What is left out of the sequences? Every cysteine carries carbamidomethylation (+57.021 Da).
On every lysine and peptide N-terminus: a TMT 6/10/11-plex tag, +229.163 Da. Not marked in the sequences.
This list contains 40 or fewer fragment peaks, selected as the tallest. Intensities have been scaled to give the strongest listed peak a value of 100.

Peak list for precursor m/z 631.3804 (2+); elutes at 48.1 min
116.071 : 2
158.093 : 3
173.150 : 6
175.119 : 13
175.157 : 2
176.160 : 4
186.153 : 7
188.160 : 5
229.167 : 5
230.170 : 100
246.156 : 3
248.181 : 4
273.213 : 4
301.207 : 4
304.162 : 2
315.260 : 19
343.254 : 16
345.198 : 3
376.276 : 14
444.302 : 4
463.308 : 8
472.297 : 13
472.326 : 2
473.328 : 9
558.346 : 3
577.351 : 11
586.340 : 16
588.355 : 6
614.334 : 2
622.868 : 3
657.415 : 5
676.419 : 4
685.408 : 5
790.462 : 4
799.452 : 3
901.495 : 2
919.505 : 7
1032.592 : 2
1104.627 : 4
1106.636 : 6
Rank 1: IENVNSK
Probability: 0.99
Could also be: none
PTMs: only the fixed ones; Chemical formula: C49[13C]8H98N12[15N]2O17; Cleavages seen: 6 of 6; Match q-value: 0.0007; Protein: 60S ribosomal protein L35A (EMIHUDRAFT_428796, R1G2M9); Residues: 36-42; Neutral mass: 1260.746 Da
Ion assignments: intact tag at 230.170; a1 at 315.260; b1 at 343.254; y1 at 376.276; a2 at 444.302; y2 at 463.308; b2 at 472.297; a3 at 558.346; y3 at 577.351; b3 at 586.340; precursor-NH3++ at 622.868; a4 at 657.415; y4 at 676.419; b4 at 685.408; y5 at 790.462; b5 at 799.452; y6-H2O at 901.495; y6 at 919.505

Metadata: The material is from Emiliania huxleyi. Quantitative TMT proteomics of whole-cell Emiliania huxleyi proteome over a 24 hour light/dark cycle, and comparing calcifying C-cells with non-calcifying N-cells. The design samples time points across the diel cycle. The enzyme used for digestion was trypsin. Setup: Q Exactive HF, HCD.